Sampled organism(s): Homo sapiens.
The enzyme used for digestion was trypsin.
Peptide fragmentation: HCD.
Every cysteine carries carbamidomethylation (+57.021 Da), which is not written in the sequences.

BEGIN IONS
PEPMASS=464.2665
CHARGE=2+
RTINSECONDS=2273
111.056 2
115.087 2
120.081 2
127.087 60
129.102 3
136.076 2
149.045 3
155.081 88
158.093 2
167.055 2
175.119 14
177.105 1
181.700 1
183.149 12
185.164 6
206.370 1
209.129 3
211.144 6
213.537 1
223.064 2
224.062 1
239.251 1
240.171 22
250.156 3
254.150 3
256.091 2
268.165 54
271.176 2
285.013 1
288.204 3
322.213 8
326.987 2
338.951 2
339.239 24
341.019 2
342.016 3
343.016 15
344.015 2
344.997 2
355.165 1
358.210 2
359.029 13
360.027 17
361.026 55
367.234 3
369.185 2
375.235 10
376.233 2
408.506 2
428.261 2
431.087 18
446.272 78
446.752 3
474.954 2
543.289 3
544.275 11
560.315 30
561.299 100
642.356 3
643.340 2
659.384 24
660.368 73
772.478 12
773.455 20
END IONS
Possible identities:
- GPLVN(+0.98)ASLR	firm
Elemental formula: C40H70N12O13; Theoretical neutral mass: 926.5185 Da; Species: Homo sapiens; Residues whose order the peaks leave open: G1-P2
Assignments:
* 175.119 = y1+
* 288.204 = y2+
* 375.235 = y3+
* 446.272 = y4+
* 561.299 = y5+
* 660.368 = y6+
* 773.455 = y7+
* 155.081 = b2+
* 268.165 = b3+
* 367.234 = b4+
* 158.093 = y1-NH3+
* 271.176 = y2-NH3+
* 358.210 = y3-NH3+
* 428.261 = y4-H2O+
* 543.289 = y5-H2O+
* 544.275 = y5-NH3+
* 642.356 = y6-H2O+
* 643.340 = y6-NH3+
* 250.156 = b3-H2O+
* 127.087 = a2+
* 240.171 = a3+
* 339.239 = a4+
* 183.149 = internal-PL-CO
* 211.144 = internal-PL